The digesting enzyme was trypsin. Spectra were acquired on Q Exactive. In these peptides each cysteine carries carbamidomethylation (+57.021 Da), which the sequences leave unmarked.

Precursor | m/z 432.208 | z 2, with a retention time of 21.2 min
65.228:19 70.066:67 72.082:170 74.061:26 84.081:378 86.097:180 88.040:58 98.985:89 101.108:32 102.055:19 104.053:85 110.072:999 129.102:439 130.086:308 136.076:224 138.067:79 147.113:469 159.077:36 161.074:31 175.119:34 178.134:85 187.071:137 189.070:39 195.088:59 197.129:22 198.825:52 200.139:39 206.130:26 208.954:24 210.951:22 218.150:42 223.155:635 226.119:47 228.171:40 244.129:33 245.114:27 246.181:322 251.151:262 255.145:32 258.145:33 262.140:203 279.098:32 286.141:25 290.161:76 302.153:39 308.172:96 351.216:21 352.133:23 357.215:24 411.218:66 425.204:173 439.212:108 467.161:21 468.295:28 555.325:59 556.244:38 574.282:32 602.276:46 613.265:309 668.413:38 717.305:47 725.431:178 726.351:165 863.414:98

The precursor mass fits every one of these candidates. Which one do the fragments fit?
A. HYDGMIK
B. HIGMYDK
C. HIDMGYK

Answer: B
Compare the matched b and y ions: 3 for A, 11 for B and 5 for C.

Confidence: 99%
Peak identities: y(1) = 147.113 | y(2) = 262.140 | y(3) = 425.204 | y(4) = 556.244 | y(5) = 613.265 | y(6) = 726.351 | b(2) = 251.151 | b(3) = 308.172 | b(4) = 439.212 | b(5) = 602.276 | b(6) = 717.305 | y(1)-H2O = 129.102 | y(1)-NH3 = 130.086 | y(2)-H2O = 244.129 | y(2)-NH3 = 245.114 | b(3)-H2O = 290.161 | a(2) = 223.155 | a(4) = 411.218 | a(5) = 574.282 | precursor = 863.414 | int. GM-CO = 161.074 | int. GM = 189.070 | int. YD = 279.098 | int. IGM = 302.153 | int. GMY = 352.133 | int. GMYD = 467.161 | Imm-K-NH3 = 84.081 | Imm-L/I = 86.097 | Imm-D = 88.040 | Imm-K = 101.108 | Imm-M = 104.053 | Imm-H = 110.072 | Imm-Y = 136.076
Looks chimeric with: HGISPVPR, 2+, precursor 431.75. Ions: y(1) = 175.119 | b(2) = 195.088 | y(4) = 468.295 | y(5) = 555.325 | y(6) = 668.413 | y(7) = 725.431